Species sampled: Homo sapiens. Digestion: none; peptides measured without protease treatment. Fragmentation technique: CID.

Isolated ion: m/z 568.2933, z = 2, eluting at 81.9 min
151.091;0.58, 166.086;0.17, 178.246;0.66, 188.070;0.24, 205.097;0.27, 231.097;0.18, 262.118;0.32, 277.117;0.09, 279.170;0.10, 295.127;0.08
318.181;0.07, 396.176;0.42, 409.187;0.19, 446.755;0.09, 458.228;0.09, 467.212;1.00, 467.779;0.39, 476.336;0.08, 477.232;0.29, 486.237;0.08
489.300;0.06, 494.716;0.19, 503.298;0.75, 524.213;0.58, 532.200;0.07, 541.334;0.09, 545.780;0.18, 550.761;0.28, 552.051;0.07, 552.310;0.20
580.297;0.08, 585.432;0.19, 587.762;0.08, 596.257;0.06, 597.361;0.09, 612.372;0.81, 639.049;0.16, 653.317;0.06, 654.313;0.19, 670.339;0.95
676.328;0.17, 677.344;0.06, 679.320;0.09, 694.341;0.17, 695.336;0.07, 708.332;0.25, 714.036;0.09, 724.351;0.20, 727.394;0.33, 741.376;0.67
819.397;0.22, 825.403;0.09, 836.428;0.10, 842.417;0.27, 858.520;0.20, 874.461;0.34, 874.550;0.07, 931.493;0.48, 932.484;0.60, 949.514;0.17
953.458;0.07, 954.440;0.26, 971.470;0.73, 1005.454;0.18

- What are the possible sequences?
  GELKIADFGW
Estimated confidence: 99%

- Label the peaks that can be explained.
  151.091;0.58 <unassigned>, 166.086;0.17 <unassigned>, 178.246;0.66 <unassigned>, 188.070;0.24 <unassigned>, 205.097;0.27 <y1>, 231.097;0.18 <unassigned>, 262.118;0.32 <y2>, 277.117;0.09 <unassigned>, 279.170;0.10 <unassigned>, 295.127;0.08 <unassigned>
318.181;0.07 <unassigned>, 396.176;0.42 <unassigned>, 409.187;0.19 <y3>, 446.755;0.09 <unassigned>, 458.228;0.09 <unassigned>, 467.212;1.00 <unassigned>, 467.779;0.39 <unassigned>, 476.336;0.08 <unassigned>, 477.232;0.29 <unassigned>, 486.237;0.08 <unassigned>
489.300;0.06 <unassigned>, 494.716;0.19 <unassigned>, 503.298;0.75 <unassigned>, 524.213;0.58 <y4>, 532.200;0.07 <unassigned>, 541.334;0.09 <b5>, 545.780;0.18 <unassigned>, 550.761;0.28 <unassigned>, 552.051;0.07 <unassigned>, 552.310;0.20 <unassigned>
580.297;0.08 <unassigned>, 585.432;0.19 <unassigned>, 587.762;0.08 <unassigned>, 596.257;0.06 <unassigned>, 597.361;0.09 <unassigned>, 612.372;0.81 <b6>, 639.049;0.16 <unassigned>, 653.317;0.06 <unassigned>, 654.313;0.19 <unassigned>, 670.339;0.95 <unassigned>
676.328;0.17 <unassigned>, 677.344;0.06 <unassigned>, 679.320;0.09 <unassigned>, 694.341;0.17 <unassigned>, 695.336;0.07 <unassigned>, 708.332;0.25 <y6>, 714.036;0.09 <unassigned>, 724.351;0.20 <unassigned>, 727.394;0.33 <b7>, 741.376;0.67 <unassigned>
819.397;0.22 <y7-NH3>, 825.403;0.09 <unassigned>, 836.428;0.10 <y7>, 842.417;0.27 <unassigned>, 858.520;0.20 <unassigned>, 874.461;0.34 <b8>, 874.550;0.07 <unassigned>, 931.493;0.48 <b9>, 932.484;0.60 <y8-NH3>, 949.514;0.17 <y8>
953.458;0.07 <unassigned>, 954.440;0.26 <unassigned>, 971.470;0.73 <unassigned>, 1005.454;0.18 <unassigned>
Apparently also in the isolation window: EEALNLATEF, charge 2, m/z 568.78; its peaks: y1 166.086, y2 295.127, y3 396.176, y4 467.212, y5 580.297, b6 670.339, y6 694.341, b7 741.376, b9 971.470